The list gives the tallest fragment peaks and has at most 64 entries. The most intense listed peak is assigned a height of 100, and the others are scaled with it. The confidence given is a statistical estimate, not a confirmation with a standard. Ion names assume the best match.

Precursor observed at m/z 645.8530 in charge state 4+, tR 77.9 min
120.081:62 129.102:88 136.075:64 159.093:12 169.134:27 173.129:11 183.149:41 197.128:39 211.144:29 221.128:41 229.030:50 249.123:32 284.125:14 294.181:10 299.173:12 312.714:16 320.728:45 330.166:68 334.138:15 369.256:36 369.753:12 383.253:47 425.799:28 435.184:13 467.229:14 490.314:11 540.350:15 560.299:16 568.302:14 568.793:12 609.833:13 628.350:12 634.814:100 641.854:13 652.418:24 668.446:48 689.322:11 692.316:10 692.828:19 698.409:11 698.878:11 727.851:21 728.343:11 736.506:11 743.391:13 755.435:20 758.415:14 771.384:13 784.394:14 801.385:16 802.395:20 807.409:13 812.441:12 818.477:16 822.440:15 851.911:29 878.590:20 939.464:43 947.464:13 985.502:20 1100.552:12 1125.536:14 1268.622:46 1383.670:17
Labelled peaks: y11^2 at 634.814, b2^2 at 129.102, y3 at 330.166, imm(Y) at 136.075, imm(F) at 120.081, b6 at 668.446, b7^2 at 383.253, y11 at 1268.622, int(LP-28) at 183.149, int(TF-28) at 221.128, int(PV) at 197.128, int(TF) at 249.123, int(LP) at 211.144, y15^2 at 851.911, int(PV-28) at 169.134, y13^2 at 727.851, b8 at 878.590, y8 at 985.502, y12 at 1383.670, y14^2 at 801.385, int(FAD) at 334.138, y7 at 822.440, int(ADP) at 284.125, y4 at 467.229, int(TFAD) at 435.184, y9 at 1100.552, int(QGL) at 299.173, b9^2 at 490.314, int(PADYNK) at 689.322
Leading candidate: KKQGLLPLTFADPADYNKIHPVD
P(correct): 99%
Not ruled out: nothing close
Modifications: none
Calculated mass: 2579.3748 Da
Backbone bonds with an ion: 13 of 22
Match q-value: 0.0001
Protein match: Aconitate hydratase, mitochondrial (ACO2, Q99798)
Protein positions: 700-722
Taxon: Homo sapiens
Measured neutral mass: 2579.383 Da

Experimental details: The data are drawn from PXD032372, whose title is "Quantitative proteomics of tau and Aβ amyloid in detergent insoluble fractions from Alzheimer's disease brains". The sample derives from Homo sapiens. Sample details: material: frontal cortex; clinical group: Alzheimer's disease. The protease used was Lys-N. Which instrument and fragmentation? Orbitrap Eclipse and HCD.